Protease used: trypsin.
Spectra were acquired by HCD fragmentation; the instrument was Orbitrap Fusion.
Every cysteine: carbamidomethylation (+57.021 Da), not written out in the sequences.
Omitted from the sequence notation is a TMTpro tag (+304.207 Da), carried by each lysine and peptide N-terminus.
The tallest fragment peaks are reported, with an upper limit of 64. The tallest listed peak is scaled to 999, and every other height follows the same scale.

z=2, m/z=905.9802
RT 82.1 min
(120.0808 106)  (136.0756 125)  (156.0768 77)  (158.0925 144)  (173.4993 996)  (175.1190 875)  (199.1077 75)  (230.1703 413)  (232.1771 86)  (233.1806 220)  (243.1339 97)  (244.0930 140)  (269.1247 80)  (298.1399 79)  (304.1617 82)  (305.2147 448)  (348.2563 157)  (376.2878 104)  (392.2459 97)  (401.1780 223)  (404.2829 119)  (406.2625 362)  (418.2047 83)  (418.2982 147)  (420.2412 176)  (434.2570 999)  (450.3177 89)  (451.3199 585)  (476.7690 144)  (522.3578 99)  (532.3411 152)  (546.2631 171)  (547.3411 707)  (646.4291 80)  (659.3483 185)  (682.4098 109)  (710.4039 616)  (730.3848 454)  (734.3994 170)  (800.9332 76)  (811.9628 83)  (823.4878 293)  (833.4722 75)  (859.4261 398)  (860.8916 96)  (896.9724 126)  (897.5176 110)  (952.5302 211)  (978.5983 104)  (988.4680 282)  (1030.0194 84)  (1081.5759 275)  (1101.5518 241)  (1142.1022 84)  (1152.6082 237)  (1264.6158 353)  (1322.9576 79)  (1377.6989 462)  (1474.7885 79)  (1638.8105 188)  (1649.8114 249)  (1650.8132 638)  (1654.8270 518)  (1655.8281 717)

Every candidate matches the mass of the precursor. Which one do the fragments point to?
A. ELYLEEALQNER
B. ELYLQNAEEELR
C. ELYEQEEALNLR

Candidate A. Matched b and y ions: 18 for A, 9 for B and 7 for C.

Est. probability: 99%
Interpreted peaks: 434.2570 = b1, 175.1190 = y1, 547.3411 = b2, 710.4039 = b3, 1377.6989 = y11, 730.3848 = y6, 305.2147 = intact tag, 859.4261 = y7, 406.2625 = a1, 1264.6158 = y10, 823.4878 = b4, 988.4680 = y8, 1081.5759 = b6, 1101.5518 = y9, 1152.6082 = b7, 401.1780 = y3-NH3, 952.5302 = b5, 659.3483 = y5, 546.2631 = y4, 158.0925 = y1-NH3, 244.0930 = internal NE, 896.9724 = precursor-H2O++, 136.0756 = imm(Y), 682.4098 = a3, 243.1339 = internal LE, 418.2047 = y3, 304.1617 = y2